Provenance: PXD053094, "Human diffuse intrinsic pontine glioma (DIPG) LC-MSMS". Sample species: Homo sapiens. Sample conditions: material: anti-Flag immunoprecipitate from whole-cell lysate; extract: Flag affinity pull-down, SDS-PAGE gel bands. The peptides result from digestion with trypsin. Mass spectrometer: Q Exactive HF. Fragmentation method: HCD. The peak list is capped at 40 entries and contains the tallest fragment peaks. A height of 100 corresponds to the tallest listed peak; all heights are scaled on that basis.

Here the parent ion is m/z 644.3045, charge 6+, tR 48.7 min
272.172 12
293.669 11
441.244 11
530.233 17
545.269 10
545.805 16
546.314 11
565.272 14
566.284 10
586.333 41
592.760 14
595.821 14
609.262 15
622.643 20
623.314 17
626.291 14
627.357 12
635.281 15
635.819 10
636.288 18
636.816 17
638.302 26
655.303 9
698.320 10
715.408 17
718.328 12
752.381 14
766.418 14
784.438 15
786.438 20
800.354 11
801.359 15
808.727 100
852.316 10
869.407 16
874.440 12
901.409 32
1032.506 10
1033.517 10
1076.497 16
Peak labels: y5^2+ = 293.669 | y8^2+ = 441.244 | b14^3+ = 545.269 | y5 = 586.333 | y7-H2O = 766.418 | y7 = 784.438 | y24^3+ = 901.409
Top candidate: NRPGLSYHYAHSHLAEEEGEDKEDSQPPTPVSQR
Conf.: 0.60